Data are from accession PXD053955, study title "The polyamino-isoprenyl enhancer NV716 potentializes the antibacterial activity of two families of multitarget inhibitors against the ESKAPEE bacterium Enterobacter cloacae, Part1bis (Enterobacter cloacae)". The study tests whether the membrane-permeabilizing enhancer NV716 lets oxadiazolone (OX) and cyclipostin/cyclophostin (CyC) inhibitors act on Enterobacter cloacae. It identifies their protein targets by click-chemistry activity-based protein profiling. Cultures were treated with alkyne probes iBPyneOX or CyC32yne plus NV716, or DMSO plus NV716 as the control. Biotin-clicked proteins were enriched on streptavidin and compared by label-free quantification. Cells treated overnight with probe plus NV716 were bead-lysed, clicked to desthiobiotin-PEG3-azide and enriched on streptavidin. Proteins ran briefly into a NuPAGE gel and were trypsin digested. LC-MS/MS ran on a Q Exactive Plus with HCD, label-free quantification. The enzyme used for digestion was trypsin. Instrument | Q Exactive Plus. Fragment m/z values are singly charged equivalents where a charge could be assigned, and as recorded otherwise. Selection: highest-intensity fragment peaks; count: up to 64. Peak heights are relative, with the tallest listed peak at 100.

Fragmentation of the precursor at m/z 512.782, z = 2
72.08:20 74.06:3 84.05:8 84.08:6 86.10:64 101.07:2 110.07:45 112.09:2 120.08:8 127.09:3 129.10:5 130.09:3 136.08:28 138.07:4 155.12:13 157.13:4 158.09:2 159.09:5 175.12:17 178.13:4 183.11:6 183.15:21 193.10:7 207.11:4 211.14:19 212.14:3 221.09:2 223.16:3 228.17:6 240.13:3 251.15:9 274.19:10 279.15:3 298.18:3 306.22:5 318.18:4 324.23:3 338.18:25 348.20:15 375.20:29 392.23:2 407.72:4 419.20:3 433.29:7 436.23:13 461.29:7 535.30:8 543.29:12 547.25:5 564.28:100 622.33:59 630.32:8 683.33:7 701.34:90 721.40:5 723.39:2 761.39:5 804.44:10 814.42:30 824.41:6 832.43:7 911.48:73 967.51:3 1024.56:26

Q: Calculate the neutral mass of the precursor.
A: That works out to 1023.549 Da: (m/z − 1.00728) × 2.

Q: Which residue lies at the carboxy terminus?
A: The residue is arginine (R).

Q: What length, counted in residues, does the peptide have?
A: Residue count: 8.

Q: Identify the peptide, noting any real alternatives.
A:
- LPLHPEYR, probability 0.99

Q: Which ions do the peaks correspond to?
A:
84.05 → immonium E-H2O
86.10 → immonium L/I
110.07 → immonium H
112.09 → immonium R-NH3
136.08 → immonium Y
158.09 → y1-NH3
175.12 → y1
183.15 → a2
211.14 → b2
223.16 → int. LH-CO
251.15 → int. LH
306.22 → b3-H2O
324.23 → b3
338.18 → y2
348.20 → int. PLH
407.72 → y6 2+
433.29 → a4
461.29 → b4
547.25 → y4-NH3
564.28 → y4
683.33 → y5-H2O
701.34 → y5
814.42 → y6
832.43 → b7-H2O
911.48 → y7
1024.56 → precursor

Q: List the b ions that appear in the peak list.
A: b2, b3 and b4.

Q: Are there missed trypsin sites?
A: No missed cleavages.

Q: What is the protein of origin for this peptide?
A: nitrate reductase (quinone) (narH, A0AA42R1T4), residues 340 to 347; it is shared, with other genes numbering 3.

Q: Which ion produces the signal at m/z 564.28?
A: That's y4 at m/z 564.28, in other words the last 4 residues (PEYR), charge 1+.